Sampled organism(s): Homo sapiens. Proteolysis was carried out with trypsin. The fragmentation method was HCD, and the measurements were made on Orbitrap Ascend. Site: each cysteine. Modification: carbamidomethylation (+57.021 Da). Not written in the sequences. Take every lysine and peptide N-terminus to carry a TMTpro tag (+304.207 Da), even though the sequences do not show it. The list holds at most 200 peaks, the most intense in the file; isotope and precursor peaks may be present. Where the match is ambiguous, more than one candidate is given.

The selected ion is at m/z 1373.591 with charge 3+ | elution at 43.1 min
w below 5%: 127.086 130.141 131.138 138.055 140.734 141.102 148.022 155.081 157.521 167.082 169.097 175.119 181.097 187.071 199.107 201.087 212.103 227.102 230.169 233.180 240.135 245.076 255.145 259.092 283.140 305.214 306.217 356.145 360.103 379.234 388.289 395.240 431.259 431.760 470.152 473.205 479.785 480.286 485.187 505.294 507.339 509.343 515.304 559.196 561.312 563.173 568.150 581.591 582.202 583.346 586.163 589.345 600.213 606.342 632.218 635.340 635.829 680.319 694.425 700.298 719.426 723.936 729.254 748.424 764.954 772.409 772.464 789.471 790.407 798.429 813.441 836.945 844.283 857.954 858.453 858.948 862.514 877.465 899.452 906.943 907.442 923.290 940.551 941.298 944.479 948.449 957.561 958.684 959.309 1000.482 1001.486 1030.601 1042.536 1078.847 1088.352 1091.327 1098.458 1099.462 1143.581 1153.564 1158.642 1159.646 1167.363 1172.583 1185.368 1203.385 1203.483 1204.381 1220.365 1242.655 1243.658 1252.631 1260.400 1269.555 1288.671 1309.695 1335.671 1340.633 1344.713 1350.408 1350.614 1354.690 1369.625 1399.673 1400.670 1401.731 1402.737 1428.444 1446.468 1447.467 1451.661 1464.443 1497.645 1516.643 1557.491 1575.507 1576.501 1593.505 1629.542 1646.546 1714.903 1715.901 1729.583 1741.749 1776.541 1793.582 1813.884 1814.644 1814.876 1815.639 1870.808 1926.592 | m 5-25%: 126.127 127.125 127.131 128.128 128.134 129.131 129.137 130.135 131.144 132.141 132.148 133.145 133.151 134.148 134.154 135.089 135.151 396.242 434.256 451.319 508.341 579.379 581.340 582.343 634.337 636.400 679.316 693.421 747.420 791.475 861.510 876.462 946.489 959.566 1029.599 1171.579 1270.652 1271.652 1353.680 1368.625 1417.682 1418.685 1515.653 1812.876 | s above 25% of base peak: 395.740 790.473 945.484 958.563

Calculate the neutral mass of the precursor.
Using (m/z − 1.00728) × 3, the mass is 4117.751 Da.

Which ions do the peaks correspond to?
451.319: y1 +K | 508.341: y2 +G | 579.379: y3 +A | 636.400: y4 +G | 693.421: y5 +G | 790.473: y6 +P | 395.740: y6^2 | 861.510: y7 +A | 431.259: y7^2 | 958.563: y8 +P | 479.785: y8^2 | 1029.599: y9 +A | 515.304: y9^2 | 1158.642: y10 +E | 1344.713: y12 +GE | 1401.731: y13 +G | 434.256: b1 +E | 505.294: b2 +A | 634.337: b3 +E | 747.420: b4 +L | 876.462: b5 +E | 1269.555: b8 +S[+79.9663]PE | 1368.625: b9 +V | 1515.653: b10 +M[+15.9949] | 1741.749: b12 +PE | 1870.808: b13 +E | 635.829: y11-17^2 | 858.453: b5-18 | 945.484: b6-98 | 1042.536: b7-98 | 1171.579: b8-98 | 1270.652: b9-98 | 1350.614: b9-18 | 1417.682: b10-98 | 1451.661: b10-64 | 1497.645: b10-18 | 606.342: a3 | 719.426: a4 | 1340.633: a9 | 127.086: internal PG-28 | 141.102: internal AP-28 | 155.081: internal PG | 169.097: internal AP | 187.071: internal GE | 199.107: internal PE-28 | 201.087: internal AE | 212.103: internal PGG | 227.102: internal PE | 240.135: internal APA | 245.076: internal ED | 259.092: internal EE | 283.140: internal APGG | 356.145: internal PEE | 360.103: internal DED | 473.205: internal PEVM[+15.9949] | 485.187: internal PEEE | 600.213: internal PEEED | 729.254: internal PEEEDE | 305.214: cleaved tag | 126.127: reporter | 127.125: reporter | 127.131: reporter | 128.128: reporter | 128.134: reporter | 129.131: reporter | 129.137: reporter | 130.135: reporter | 130.141: reporter | 131.138: reporter | 131.144: reporter | 132.141: reporter | 132.148: reporter | 133.145: reporter | 133.151: reporter | 134.148: reporter | 134.154: reporter | 135.151: reporter | 306.217: cleaved tag isotope | 396.242: y6^2 isotope | 431.760: y7^2 isotope | 480.286: y8^2 isotope | 509.343: y2 isotope | 635.340: b3 isotope | 694.425: y5 isotope | 748.424: b4 isotope | 791.475: y6 isotope | 862.514: y7 isotope | 877.465: b5 isotope | 946.489: b6-98 isotope | 959.566: y8 isotope | 1030.601: y9 isotope | 1159.646: y10 isotope | 1172.583: b8-98 isotope | 1271.652: b9-98 isotope | 1369.625: b9 isotope | 1402.737: y13 isotope | 1418.685: b10-98 isotope

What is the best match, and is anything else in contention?
EAELES[+79.9663]PEVM[+15.9949]PEEEDEDDEDGGEEAPAPGGAGK [99%]

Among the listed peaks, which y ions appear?
y1, y2, y3, y4, y5, y6, y7, y8, y9, y10, y12 and y13.

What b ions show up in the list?
b1, b2, b3, b4, b5, b8, b9, b10, b12 and b13.